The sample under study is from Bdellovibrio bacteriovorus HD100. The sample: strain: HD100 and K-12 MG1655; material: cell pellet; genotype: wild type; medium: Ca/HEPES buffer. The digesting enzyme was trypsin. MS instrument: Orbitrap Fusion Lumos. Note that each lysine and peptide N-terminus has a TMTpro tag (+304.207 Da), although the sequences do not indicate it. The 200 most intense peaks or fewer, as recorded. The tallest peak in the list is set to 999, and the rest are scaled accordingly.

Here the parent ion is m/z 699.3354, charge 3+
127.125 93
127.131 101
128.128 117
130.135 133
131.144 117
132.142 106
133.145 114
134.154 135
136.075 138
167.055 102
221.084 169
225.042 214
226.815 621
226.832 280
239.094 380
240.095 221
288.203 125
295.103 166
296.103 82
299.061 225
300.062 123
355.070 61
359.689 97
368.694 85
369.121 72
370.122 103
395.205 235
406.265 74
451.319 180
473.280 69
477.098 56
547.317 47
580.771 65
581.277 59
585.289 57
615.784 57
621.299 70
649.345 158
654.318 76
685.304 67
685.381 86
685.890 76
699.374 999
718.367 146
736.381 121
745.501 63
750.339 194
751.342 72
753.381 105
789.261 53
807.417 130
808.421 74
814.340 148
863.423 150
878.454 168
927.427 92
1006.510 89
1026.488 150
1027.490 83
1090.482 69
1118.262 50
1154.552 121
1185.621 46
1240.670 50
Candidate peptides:
#1 TQDSAAQYLEEM(+15.99)FSR (99%)
Theoretical neutral mass: 2094.9853 Da
Intensity explained: 37%
Bonds covered: 9 of 14
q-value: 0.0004
Taxon: Bdellovibrio bacteriovorus
Residues the ladder does not order: Q2-D3, E11-R15
Annotation: {"685.304": "y5", "814.340": "y6", "927.427": "y7", "1090.482": "y8", "406.265": "b1", "649.345": "b3", "736.381": "b4", "807.417": "b5", "878.454": "b6", "1006.510": "b7", "621.299": "y5-CH4SO", "750.339": "y6-CH4SO", "863.423": "y7-CH4SO", "1026.488": "y8-CH4SO", "1154.552": "y9-CH4SO", "718.367": "b4-H2O", "136.075": "Y immonium", "127.125": "reporter", "127.131": "reporter", "128.128": "reporter", "130.135": "reporter", "131.144": "reporter", "132.142": "reporter", "133.145": "reporter", "134.154": "reporter", "751.342": "y6-CH4SO+i", "808.421": "b5+i", "1027.490": "y8-CH4SO+i"}